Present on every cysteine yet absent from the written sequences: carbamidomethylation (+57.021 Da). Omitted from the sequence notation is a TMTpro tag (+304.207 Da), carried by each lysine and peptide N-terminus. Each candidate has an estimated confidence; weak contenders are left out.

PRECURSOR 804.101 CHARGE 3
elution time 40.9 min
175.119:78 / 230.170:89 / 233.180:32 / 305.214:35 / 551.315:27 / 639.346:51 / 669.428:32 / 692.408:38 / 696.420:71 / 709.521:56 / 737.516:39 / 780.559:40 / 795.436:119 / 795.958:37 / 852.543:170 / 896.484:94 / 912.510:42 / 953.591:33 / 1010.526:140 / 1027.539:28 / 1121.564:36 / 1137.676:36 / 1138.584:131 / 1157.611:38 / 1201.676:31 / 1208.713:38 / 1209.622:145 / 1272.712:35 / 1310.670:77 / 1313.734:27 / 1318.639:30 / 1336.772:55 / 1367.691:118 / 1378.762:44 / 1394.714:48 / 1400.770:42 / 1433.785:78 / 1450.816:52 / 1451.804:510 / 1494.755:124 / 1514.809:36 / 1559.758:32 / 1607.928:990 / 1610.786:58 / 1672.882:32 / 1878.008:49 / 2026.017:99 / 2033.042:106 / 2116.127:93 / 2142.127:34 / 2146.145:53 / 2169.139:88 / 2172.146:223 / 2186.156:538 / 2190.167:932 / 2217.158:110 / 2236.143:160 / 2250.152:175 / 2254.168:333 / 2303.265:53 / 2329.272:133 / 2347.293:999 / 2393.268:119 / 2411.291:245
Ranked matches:
* KDTM(+15.99)TAQNTGVSTLYR | almost certain
Elemental formula: C90[13C]14H174N24[15N]4O34S
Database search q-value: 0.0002
Measured neutral mass: 2409.281 Da
Residues the ladder does not order: S12-Y15
Assigned peaks: 175.119 -> y(1)+, 639.346 -> y(5)+, 795.436 -> y(7)+, 896.484 -> y(8)+, 1010.526 -> y(9)+, 1138.584 -> y(10)+, 1209.622 -> y(11)+, 1310.670 -> y(12)+, 737.516 -> b(1)+, 852.543 -> b(2)+, 953.591 -> b(3)+, 1201.676 -> b(5)+, 1272.712 -> b(6)+, 1400.770 -> b(7)+, 1514.809 -> b(8)+, 1672.882 -> b(10)+, 1121.564 -> y(10)-NH3+, 1494.755 -> y(14)-CH4SO+, 1137.676 -> b(5)-CH4SO+, 1208.713 -> b(6)-CH4SO+, 1336.772 -> b(7)-CH4SO+, 1450.816 -> b(8)-CH4SO+, 709.521 -> a(1)+, 305.214 -> tag ion

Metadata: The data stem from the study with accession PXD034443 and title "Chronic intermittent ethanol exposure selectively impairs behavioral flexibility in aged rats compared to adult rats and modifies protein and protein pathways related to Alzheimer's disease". The material is from Rattus norvegicus. Experimental condition: material: hippocampus; time: aged (70 weeks old at start); tmt mix: ethanol gavage and water gavage rats; fraction: 7. The peptides result from digestion with trypsin. Data were collected on Q Exactive HF.